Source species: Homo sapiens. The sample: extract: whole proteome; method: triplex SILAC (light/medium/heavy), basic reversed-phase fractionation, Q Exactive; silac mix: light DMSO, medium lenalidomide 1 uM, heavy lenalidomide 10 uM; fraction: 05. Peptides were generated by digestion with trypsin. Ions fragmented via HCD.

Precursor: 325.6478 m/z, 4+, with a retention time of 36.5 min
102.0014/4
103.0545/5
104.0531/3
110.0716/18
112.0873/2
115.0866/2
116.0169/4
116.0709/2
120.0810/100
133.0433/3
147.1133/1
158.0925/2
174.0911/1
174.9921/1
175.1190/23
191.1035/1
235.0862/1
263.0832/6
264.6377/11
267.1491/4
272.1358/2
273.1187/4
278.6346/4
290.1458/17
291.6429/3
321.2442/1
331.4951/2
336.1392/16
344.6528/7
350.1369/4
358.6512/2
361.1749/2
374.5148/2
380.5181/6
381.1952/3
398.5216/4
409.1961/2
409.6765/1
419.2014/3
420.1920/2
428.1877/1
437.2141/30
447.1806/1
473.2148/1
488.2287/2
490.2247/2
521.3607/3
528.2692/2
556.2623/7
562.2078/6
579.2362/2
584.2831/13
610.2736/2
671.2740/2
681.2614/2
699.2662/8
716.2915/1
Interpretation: C[+57.0215]FRDHFFDR
Confidence in the match: secure, 99%
Alternatives: nothing close
Precursor error: +0.5 ppm; Share of listed intensity explained: 72%; Organism: Homo sapiens; Precursor neutral mass: 1298.562 Da
Fragment assignments:
102.0014/4 = ?
103.0545/5 = ?
104.0531/3 = ?
110.0716/18 = immonium H
112.0873/2 = immonium R-NH3
115.0866/2 = ?
116.0169/4 = ?
116.0709/2 = ?
120.0810/100 = immonium F
133.0433/3 = a1
147.1133/1 = ?
158.0925/2 = y1-NH3
174.0911/1 = ?
174.9921/1 = ?
175.1190/23 = y1
191.1035/1 = ?
235.0862/1 = ?
263.0832/6 = ?
264.6377/11 = ?
267.1491/4 = ?
272.1358/2 = y2-H2O
273.1187/4 = y2-NH3
278.6346/4 = ?
290.1458/17 = y2
291.6429/3 = ?
321.2442/1 = ?
331.4951/2 = y7 3+
336.1392/16 = ?
344.6528/7 = ?
350.1369/4 = b5-NH3 2+
358.6512/2 = b5 2+
361.1749/2 = y5 2+
374.5148/2 = ?
380.5181/6 = y8 3+
381.1952/3 = ?
398.5216/4 = ?
409.1961/2 = int. RDH
409.6765/1 = ?
419.2014/3 = y3-H2O
420.1920/2 = y3-NH3
428.1877/1 = ?
437.2141/30 = y3
447.1806/1 = b3-NH3
473.2148/1 = ?
488.2287/2 = y7-NH3 2+
490.2247/2 = ?
521.3607/3 = ?
528.2692/2 = ?
556.2623/7 = int. FRDH
562.2078/6 = b4-NH3
579.2362/2 = b4
584.2831/13 = y4
610.2736/2 = ?
671.2740/2 = ?
681.2614/2 = ?
699.2662/8 = b5-NH3
716.2915/1 = b5